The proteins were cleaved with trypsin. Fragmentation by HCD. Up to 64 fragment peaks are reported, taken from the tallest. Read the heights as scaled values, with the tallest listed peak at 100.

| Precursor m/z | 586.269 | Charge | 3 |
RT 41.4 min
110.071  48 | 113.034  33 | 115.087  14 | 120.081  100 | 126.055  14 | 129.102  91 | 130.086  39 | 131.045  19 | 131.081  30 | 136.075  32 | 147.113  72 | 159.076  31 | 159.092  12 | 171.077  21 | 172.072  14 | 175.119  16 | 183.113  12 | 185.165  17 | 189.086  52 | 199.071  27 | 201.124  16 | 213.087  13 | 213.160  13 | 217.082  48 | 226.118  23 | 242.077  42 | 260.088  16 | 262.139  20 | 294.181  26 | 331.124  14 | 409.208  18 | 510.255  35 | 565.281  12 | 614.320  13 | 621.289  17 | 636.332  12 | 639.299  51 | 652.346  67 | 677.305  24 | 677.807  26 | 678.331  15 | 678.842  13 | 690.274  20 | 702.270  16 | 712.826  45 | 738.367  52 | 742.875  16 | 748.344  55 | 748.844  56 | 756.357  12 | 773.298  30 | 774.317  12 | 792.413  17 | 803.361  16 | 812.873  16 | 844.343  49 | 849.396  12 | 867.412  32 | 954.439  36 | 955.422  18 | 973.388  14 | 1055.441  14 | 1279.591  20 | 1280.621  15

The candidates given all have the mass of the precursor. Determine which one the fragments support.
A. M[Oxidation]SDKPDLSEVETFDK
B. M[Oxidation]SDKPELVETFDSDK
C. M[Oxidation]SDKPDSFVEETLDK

A

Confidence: 99%
Peak identities:
- 120.081: F immonium
- 129.102: y1-H2O+
- 147.113: y1+
- 738.367: y6+
- 639.299: y5+
- 130.086: y1-NH3+
- 954.439: y8+
- 510.255: y4+
- 867.412: y7+
- 171.077: b2-CH4SO+
- 1279.591: y11+
- 262.139: y2+
- 690.274: b6+
- 409.208: y3+
- 621.289: y5-H2O+
- 803.361: b7+
- 849.396: y7-H2O+